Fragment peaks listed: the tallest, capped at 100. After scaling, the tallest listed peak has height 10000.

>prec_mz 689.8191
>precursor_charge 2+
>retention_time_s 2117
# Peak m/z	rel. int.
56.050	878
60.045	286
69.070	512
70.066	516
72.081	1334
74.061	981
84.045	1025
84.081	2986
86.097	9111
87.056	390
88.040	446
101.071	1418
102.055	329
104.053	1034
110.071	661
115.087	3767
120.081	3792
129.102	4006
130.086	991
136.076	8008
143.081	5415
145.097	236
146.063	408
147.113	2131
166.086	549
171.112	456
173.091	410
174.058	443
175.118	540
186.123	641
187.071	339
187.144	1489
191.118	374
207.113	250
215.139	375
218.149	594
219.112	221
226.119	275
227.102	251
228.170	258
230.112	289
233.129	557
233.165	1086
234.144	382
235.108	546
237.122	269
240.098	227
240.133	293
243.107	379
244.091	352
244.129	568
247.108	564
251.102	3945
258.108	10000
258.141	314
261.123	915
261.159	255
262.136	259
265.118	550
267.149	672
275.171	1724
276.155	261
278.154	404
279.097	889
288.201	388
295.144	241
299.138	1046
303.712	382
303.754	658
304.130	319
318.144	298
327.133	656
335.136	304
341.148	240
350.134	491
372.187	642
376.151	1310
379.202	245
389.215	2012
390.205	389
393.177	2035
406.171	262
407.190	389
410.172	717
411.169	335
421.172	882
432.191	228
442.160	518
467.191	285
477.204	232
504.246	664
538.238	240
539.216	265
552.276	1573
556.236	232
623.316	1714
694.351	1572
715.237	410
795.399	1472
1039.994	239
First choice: AADYYTAAYNGAK (prob. 99%)
Calculated monoisotopic mass: 1377.6201 Da
From protein: Gram-positive cocci surface proteins LPxTG domain-containing protein (R53137_KAKDMLNK_01483, A0ABM9N162)
Location: 105-117
Protein's organism: Fructobacillus tropaeoli
Neutral mass: 1377.624 Da
Order not shown by the fragments: none
Peak annotations: 258.108: b3 | 136.076: Imm-Y | 143.081: b2 | 129.102: y1-H2O | 251.102: DY-CO internal | 115.087: a2 | 84.081: Imm-K-NH3 | 147.113: y1 | 393.177: a4 | 389.215: y4 | 275.171: y3 | 623.316: y6 | 552.276: y5 | 694.351: y7 | 795.399: y8 | 299.138: YY-CO internal | 130.086: y1-NH3 | 74.061: Imm-T | 279.097: DY internal | 421.172: b4 | 327.133: YY internal | 372.187: y4-NH3 | 218.149: y2 | 244.129: TAA internal | 247.108: YT-H2O internal | 265.118: YT internal | 235.108: AY internal | 442.160: DYY internal | 350.134: ADY internal | 88.040: Imm-D | 173.091: TA internal | 87.056: Imm-N | 407.190: YTAA internal | 243.107: NGA internal | 187.071: AD internal | 258.141: y3-NH3 | 335.136: YNG internal | 230.112: a3 | 226.119: TAA-H2O internal | 237.122: YT-CO internal | 406.171: AYNG internal | 207.113: AY-CO internal | 145.097: TA-CO internal | 240.098: b3-H2O

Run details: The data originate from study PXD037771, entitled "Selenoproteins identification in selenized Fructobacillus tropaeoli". The sample was sourced from Fructobacillus tropaeoli. Sample conditions: strain: CRL 2034; material: cell-free extract; medium: MRSf; time: 24 h growth; extract: size-exclusion chromatography selenium peak fraction, trypsin digest. Proteins were subjected to digestion with trypsin. Peptides were fragmented with HCD and the spectra were recorded on Q Exactive HF.